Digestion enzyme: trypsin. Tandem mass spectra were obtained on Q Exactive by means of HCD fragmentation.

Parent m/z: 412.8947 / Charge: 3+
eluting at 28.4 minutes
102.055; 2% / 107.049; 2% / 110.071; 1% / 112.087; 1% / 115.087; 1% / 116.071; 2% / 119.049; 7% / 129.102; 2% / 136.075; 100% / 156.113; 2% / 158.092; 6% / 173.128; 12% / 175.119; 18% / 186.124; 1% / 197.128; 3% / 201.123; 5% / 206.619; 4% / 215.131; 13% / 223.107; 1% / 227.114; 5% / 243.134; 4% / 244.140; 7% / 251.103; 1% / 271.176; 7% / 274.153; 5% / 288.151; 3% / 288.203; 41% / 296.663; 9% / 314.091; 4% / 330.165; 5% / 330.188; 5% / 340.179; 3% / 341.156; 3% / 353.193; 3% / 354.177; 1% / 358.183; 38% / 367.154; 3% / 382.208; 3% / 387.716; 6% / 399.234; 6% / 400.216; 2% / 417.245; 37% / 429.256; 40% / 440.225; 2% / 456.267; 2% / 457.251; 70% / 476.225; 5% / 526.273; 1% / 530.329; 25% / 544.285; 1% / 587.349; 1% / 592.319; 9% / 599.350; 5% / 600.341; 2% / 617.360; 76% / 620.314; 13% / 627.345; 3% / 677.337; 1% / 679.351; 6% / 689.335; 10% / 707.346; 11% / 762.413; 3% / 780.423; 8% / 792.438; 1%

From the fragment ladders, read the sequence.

Precursor m/z 412.8947, charge 3+, neutral mass 1235.662 Da.

Take water plus a proton (19.018) as the start and read the y series from the C-terminus:
y1 175.119: +156.101 = R
y2 288.203: +113.084 = L/I
y3 417.245: +129.042 = E
y4 530.329: +113.084 = L/I
y5 617.360: +87.031 = S
y6 780.423: +163.063 = Y
The gap from the last y ion to the whole peptide (MH+) is 456.25, which corresponds to a gap, not read here

b series, read from the N-terminus, beginning at a proton (1.007):
b2 244.140: +243.133 = a gap (could be D + K, or R + S, in either order)
b3 358.183: +114.043 = N
b4 457.251: +99.068 = V
b5 620.314: +163.063 = Y
b6 707.346: +87.032 = S

These singly charged ions give only part of the sequence: <243.133>NVYSLELR. L is written for L/I.

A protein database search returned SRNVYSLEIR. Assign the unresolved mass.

The gap of 243.133 is SR, calculated 243.133.
Peptide mass: 1235.662 Da (calculated).

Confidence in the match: almost certain, 99%
Peak assignments:
136.075 Y immonium
617.360 y5
457.251 b4
288.203 y2
429.256 a4
358.183 b3
417.245 y3
530.329 y4
175.119 y1
620.314 b5
173.128 int SL-CO
707.346 b6
689.335 b6-H2O
592.319 a5
780.423 y6
244.140 b2
271.176 y2-NH3
158.092 y1-NH3
399.234 y3-H2O
679.351 a6
227.114 b2-NH3
201.123 int SL
330.165 int SLE
599.350 y5-H2O
330.188 a3
243.134 int LE
762.413 y6-H2O
341.156 b3-NH3
400.216 y3-NH3
102.055 E immonium
440.225 b4-NH3
251.103 int YS
354.177 b6^2
112.087 R-NH3 immonium
223.107 int YS-CO